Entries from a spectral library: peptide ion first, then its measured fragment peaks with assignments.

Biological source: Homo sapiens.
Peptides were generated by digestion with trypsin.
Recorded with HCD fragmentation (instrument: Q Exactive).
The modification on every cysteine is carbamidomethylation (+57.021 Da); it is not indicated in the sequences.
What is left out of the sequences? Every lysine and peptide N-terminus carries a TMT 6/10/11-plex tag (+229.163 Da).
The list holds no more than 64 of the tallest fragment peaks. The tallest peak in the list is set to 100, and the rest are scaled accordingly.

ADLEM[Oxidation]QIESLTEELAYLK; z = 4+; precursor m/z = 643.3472
mass=101.071, height=11 (Q immonium)
mass=102.055, height=29 (E immonium)
mass=110.072, height=37
mass=119.050, height=3
mass=120.081, height=36
mass=136.076, height=50 (Y immonium)
mass=141.102, height=3
mass=159.092, height=4
mass=169.097, height=4
mass=173.129, height=3 (internal-SL-CO)
mass=175.119, height=11
mass=197.129, height=7 (internal-LT-H2O)
mass=201.122, height=4 (internal-SL)
mass=213.087, height=7 (internal-TE-H2O)
mass=215.139, height=7 (internal-LT)
mass=217.134, height=3
mass=230.170, height=31 (cleaved tag)
mass=231.098, height=8 (internal-TE)
mass=235.120, height=12
mass=241.053, height=9
mass=241.081, height=4 (internal-EE-H2O)
mass=243.134, height=7 (internal-LE)
mass=248.182, height=3
mass=259.094, height=3 (internal-EE)
mass=284.161, height=3
mass=292.192, height=4
mass=296.161, height=7
mass=360.141, height=3 (internal-TEE)
mass=376.276, height=100 (y1)
mass=395.192, height=3
mass=403.203, height=11
mass=413.206, height=3
mass=416.234, height=14 (b2)
mass=435.233, height=3
mass=446.244, height=29
mass=467.232, height=7
mass=489.361, height=70 (y2)
mass=501.262, height=3
mass=505.318, height=12
mass=516.322, height=3
mass=523.776, height=15
mass=529.321, height=16 (b3)
mass=602.441, height=9
mass=604.380, height=6
mass=618.406, height=14
mass=620.328, height=3
mass=628.388, height=4
mass=629.395, height=7
mass=630.327, height=14
mass=652.425, height=36 (y3)
mass=658.362, height=33 (b4)
mass=687.386, height=14
mass=719.411, height=8
mass=723.465, height=20 (y4)
mass=800.470, height=4
mass=805.392, height=12 (b5)
mass=861.394, height=3
mass=869.467, height=3
mass=872.452, height=7
mass=933.452, height=22 (b6)
mass=934.475, height=6
mass=1013.541, height=4
mass=1031.572, height=3
mass=1046.519, height=4
ID confidence: firm

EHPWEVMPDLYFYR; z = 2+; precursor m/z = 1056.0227
mass=101.072, height=7
mass=110.072, height=18 (H immonium)
mass=120.081, height=16 (F immonium)
mass=136.076, height=10 (Y immonium)
mass=169.134, height=7
mass=175.119, height=17 (y1)
mass=188.160, height=6
mass=197.129, height=7
mass=230.171, height=65 (cleaved tag)
mass=235.120, height=6
mass=243.109, height=9
mass=311.172, height=12
mass=326.172, height=7 (internal-PDL)
mass=328.198, height=6
mass=331.219, height=17 (a1)
mass=343.255, height=13
mass=359.214, height=53 (b1)
mass=376.276, height=36
mass=413.184, height=7 (internal-PWE)
mass=439.231, height=17
mass=468.279, height=24 (a2)
mass=472.299, height=11
mass=477.325, height=44
mass=496.273, height=40 (b2)
mass=504.262, height=9
mass=512.252, height=9 (internal-PWEV)
mass=538.298, height=10
mass=576.393, height=15
mass=600.358, height=15
mass=633.422, height=52
mass=633.859, height=8
mass=635.417, height=7
mass=660.356, height=8
mass=700.419, height=12
mass=728.414, height=65
mass=746.502, height=25
mass=761.400, height=43 (y5)
mass=773.440, height=15
mass=774.432, height=6
mass=799.490, height=15
mass=827.484, height=100
mass=845.571, height=11
mass=867.903, height=6 (y13-H2O²⁺)
mass=908.445, height=11 (b5)
mass=960.593, height=13
mass=973.482, height=14 (y7)
mass=974.463, height=6
mass=1007.522, height=9 (b6)
mass=1023.609, height=10
mass=1038.624, height=9
mass=1073.665, height=6
mass=1104.513, height=8 (y8)
mass=1137.661, height=8
mass=1138.583, height=8
mass=1203.592, height=9 (y9)
mass=1265.700, height=8
mass=1266.694, height=9
mass=1332.628, height=9 (y10)
mass=1364.749, height=8
mass=1518.681, height=6
mass=1615.765, height=32 (y12)
mass=1616.766, height=34 (y12 isotope)
mass=1953.855, height=6
mass=1954.886, height=8
ID confidence: firm

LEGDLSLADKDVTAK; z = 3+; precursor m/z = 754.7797
mass=101.071, height=6
mass=110.072, height=73
mass=159.092, height=11
mass=173.150, height=6
mass=188.160, height=7
mass=213.087, height=29
mass=230.170, height=100 (cleaved tag)
mass=239.114, height=7
mass=253.093, height=20
mass=284.125, height=6
mass=304.690, height=8
mass=313.713, height=8
mass=315.259, height=13 (a1)
mass=343.255, height=23 (b1)
mass=354.141, height=11
mass=376.276, height=78 (y1)
mass=416.235, height=13
mass=425.753, height=8
mass=444.262, height=19
mass=447.314, height=7 (y2)
mass=471.313, height=22
mass=472.301, height=13 (b2)
mass=477.324, height=47
mass=478.293, height=6
mass=483.267, height=11
mass=489.360, height=41
mass=512.794, height=6
mass=543.335, height=11
mass=547.787, height=17
mass=548.363, height=9 (y3)
mass=560.361, height=26 (y6²⁺)
mass=580.382, height=8
mass=590.409, height=42
mass=608.373, height=27
mass=626.420, height=20
mass=644.346, height=25 (b4)
mass=647.431, height=15 (y4)
mass=657.377, height=34
mass=700.423, height=10
mass=703.492, height=32
mass=721.460, height=14
mass=728.415, height=45
mass=762.461, height=6 (y5)
mass=780.897, height=22
mass=808.452, height=14 (b11²⁺)
mass=809.991, height=7 (y11²⁺)
mass=812.500, height=13
mass=818.520, height=37
mass=844.465, height=8 (b6)
mass=850.499, height=19
mass=940.496, height=37
mass=955.579, height=10
mass=965.524, height=19
mass=1024.578, height=20
mass=1039.567, height=10
mass=1052.608, height=8
mass=1053.102, height=19
mass=1092.615, height=7
mass=1094.573, height=13
mass=1143.613, height=12 (b9)
mass=1207.649, height=9
mass=1290.692, height=8
mass=1351.718, height=6
mass=1352.711, height=7
ID confidence: firm

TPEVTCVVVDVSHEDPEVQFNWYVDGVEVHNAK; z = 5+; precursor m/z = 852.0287
mass=101.072, height=16 (Q immonium)
mass=102.056, height=18 (E immonium)
mass=110.072, height=56 (H immonium)
mass=120.081, height=100 (F immonium)
mass=133.044, height=14 (C(cam) immonium)
mass=136.076, height=46 (Y immonium)
mass=159.092, height=62 (W immonium)
mass=175.120, height=24
mass=227.102, height=17 (internal-PE)
mass=229.119, height=13 (internal-EV)
mass=229.154, height=19
mass=230.171, height=58 (cleaved tag)
mass=284.126, height=20
mass=331.218, height=27 (b1)
mass=349.713, height=25 (y4²⁺)
mass=376.277, height=84 (y1)
mass=393.235, height=13
mass=404.725, height=18
mass=447.315, height=42 (y2)
mass=448.216, height=41
mass=463.317, height=27
mass=469.169, height=13 (internal-SHED)
mass=473.331, height=14
mass=541.320, height=28
mass=541.812, height=30 (y8²⁺)
mass=546.791, height=16
mass=557.315, height=26 (b3)
mass=558.309, height=13
mass=561.358, height=66 (y3)
mass=592.353, height=44
mass=599.325, height=29 (y9²⁺)
mass=648.861, height=44 (y10²⁺)
mass=656.385, height=23 (b4)
mass=691.424, height=16
mass=698.418, height=62 (y4)
mass=730.392, height=36 (y11²⁺)
mass=739.424, height=13 (b5-H2O)
mass=755.431, height=25
mass=757.435, height=22 (b5)
mass=797.500, height=19
mass=823.427, height=16 (y12²⁺)
mass=824.413, height=15
mass=826.458, height=19
mass=827.438, height=14
mass=891.455, height=17 (b14²⁺)
mass=917.462, height=36 (b6)
mass=926.531, height=30 (y6)
mass=948.968, height=70 (b15²⁺)
mass=1016.532, height=28 (b7)
mass=1019.530, height=18
mass=1048.517, height=13
mass=1062.018, height=55 (b17²⁺)
mass=1070.545, height=15
mass=1082.620, height=16 (y8)
mass=1111.549, height=25 (b18²⁺)
mass=1115.598, height=22 (b8)
mass=1162.653, height=17
mass=1175.586, height=18 (b19²⁺)
mass=1184.638, height=13
mass=1197.643, height=25 (y9)
mass=1255.760, height=16
mass=1329.686, height=17 (b10)
mass=1428.751, height=13 (b11)
mass=1546.846, height=15
ID confidence: firm

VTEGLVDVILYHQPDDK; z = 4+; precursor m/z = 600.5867
mass=101.071, height=4 (Q immonium)
mass=102.055, height=16 (E immonium)
mass=110.071, height=39 (H immonium)
mass=120.081, height=35
mass=136.076, height=26 (Y immonium)
mass=155.093, height=9
mass=159.091, height=12
mass=175.119, height=10
mass=187.108, height=17 (internal-VD-CO)
mass=213.160, height=3 (internal-LV)
mass=215.103, height=23 (internal-VD)
mass=229.118, height=3
mass=230.170, height=41 (cleaved tag)
mass=249.098, height=4
mass=266.125, height=17 (internal-HQ)
mass=273.134, height=4 (internal-YH-CO)
mass=301.129, height=22 (internal-YH)
mass=328.187, height=14 (internal-LVD)
mass=329.238, height=13 (b1)
mass=359.211, height=3
mass=369.703, height=14
mass=376.276, height=56 (y1)
mass=407.219, height=4 (y5-H2O²⁺)
mass=414.213, height=10 (internal-LYH)
mass=416.213, height=4
mass=429.187, height=13 (internal-YHQ)
mass=430.285, height=9 (b2)
mass=431.241, height=3
mass=441.266, height=7 (internal-DVIL)
mass=457.297, height=4
mass=463.305, height=4
mass=467.230, height=3
mass=475.343, height=7
mass=484.753, height=13 (y6²⁺)
mass=491.303, height=23 (y2)
mass=496.269, height=8
mass=499.300, height=4
mass=505.319, height=14
mass=507.315, height=4
mass=522.286, height=8
mass=542.269, height=3 (internal-LYHQ)
mass=559.329, height=21 (b3)
mass=562.341, height=8
mass=606.324, height=4 (y3)
mass=616.250, height=4
mass=616.349, height=83 (b4)
mass=623.326, height=4
mass=679.363, height=3 (y9²⁺)
mass=701.442, height=26 (a5)
mass=703.383, height=100 (y4)
mass=728.439, height=3
mass=729.435, height=70 (b5)
mass=738.396, height=7
mass=813.431, height=10 (y5-H2O)
mass=814.413, height=14 (y5-NH3)
mass=828.493, height=7 (b6)
mass=831.432, height=13 (y5)
mass=929.523, height=3
mass=943.530, height=41 (b7)
mass=968.492, height=7 (y6)
mass=969.494, height=8 (y6 isotope)
mass=1042.591, height=3 (b8)
mass=1131.557, height=4 (y7)
mass=1759.343, height=3
ID confidence: firm

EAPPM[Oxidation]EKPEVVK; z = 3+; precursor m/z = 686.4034
mass=110.072, height=5
mass=176.160, height=4
mass=188.160, height=4
mass=230.171, height=46 (cleaved tag)
mass=301.246, height=2
mass=331.217, height=6 (a1)
mass=359.213, height=19 (b1)
mass=376.276, height=24 (y1)
mass=402.254, height=6 (a2)
mass=430.250, height=22 (b2)
mass=475.346, height=8 (y2)
mass=512.807, height=2
mass=513.308, height=4
mass=527.302, height=3 (b3)
mass=530.279, height=11
mass=532.364, height=9
mass=545.311, height=6
mass=574.418, height=6 (y3)
mass=579.388, height=10 (y6²⁺)
mass=583.353, height=4
mass=597.351, height=12
mass=621.380, height=20
mass=621.883, height=20
mass=629.350, height=5 (b7²⁺)
mass=636.395, height=6
mass=653.380, height=19
mass=653.880, height=25
mass=659.407, height=4
mass=664.740, height=11
mass=665.071, height=100 (prec-CH4SO³⁺)
mass=677.882, height=2 (b8²⁺)
mass=681.394, height=7
mass=703.916, height=5
mass=710.405, height=3
mass=719.939, height=4
mass=733.955, height=7
mass=757.474, height=4
mass=782.480, height=19 (y10-CH4SO²⁺)
mass=797.396, height=10
mass=800.513, height=22 (y5)
mass=814.486, height=10 (y10²⁺)
mass=817.999, height=10
mass=828.471, height=5
mass=868.475, height=6
mass=882.519, height=2
mass=883.017, height=4
mass=896.470, height=6
mass=899.496, height=5
mass=918.040, height=11
mass=918.543, height=25
mass=927.551, height=6
mass=950.538, height=5
mass=951.048, height=9
mass=967.505, height=6
mass=1024.536, height=8
mass=1084.618, height=3
mass=1085.627, height=4
mass=1149.619, height=2
mass=1212.651, height=3
mass=1213.633, height=5
mass=1214.642, height=5
mass=1215.663, height=8
mass=1216.647, height=6
mass=1217.665, height=6
ID confidence: firm